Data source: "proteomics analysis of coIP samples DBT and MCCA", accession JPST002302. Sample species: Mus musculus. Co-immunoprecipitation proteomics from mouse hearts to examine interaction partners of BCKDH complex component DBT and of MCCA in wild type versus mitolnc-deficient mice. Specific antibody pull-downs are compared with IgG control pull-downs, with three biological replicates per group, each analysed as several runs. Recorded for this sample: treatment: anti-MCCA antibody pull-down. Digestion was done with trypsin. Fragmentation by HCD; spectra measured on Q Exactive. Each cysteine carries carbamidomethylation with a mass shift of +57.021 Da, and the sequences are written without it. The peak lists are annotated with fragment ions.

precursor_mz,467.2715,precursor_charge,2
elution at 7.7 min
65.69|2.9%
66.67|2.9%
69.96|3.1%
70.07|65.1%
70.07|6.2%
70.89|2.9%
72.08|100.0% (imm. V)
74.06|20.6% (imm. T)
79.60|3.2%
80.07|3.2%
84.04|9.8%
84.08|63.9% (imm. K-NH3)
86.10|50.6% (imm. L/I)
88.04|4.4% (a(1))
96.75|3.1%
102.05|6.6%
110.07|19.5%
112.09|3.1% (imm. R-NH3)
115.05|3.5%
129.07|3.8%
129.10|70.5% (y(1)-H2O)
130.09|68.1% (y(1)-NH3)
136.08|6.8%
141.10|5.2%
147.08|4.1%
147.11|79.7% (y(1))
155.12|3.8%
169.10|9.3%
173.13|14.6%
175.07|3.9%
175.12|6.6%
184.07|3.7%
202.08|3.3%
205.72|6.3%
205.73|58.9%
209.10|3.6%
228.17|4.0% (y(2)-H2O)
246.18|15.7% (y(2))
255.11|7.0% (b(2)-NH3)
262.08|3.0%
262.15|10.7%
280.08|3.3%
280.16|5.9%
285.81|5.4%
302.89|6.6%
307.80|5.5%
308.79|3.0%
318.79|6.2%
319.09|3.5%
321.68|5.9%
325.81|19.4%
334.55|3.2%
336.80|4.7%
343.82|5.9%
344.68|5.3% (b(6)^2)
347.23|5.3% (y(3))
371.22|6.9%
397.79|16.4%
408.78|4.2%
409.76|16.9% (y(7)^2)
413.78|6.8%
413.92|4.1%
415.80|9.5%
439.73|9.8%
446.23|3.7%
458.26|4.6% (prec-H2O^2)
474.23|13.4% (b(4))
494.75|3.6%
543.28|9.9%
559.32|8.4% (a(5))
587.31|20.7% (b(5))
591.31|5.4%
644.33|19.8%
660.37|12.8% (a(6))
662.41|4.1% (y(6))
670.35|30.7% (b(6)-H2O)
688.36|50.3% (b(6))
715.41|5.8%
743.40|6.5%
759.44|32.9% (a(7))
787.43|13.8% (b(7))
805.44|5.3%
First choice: DRTTLTVK (prob. 98%)
Modified residues: none
Formula: C39H72N12O14
Calculated monoisotopic mass: 932.5291 Da
Precursor error: -0.7 ppm
Intensity explained: 60%
Bond coverage: 6 of 7
From protein: Titin (Ttn, A2ASS6)
Species: Mus musculus
Neutral mass: 932.528 Da
Order not shown by the fragments: none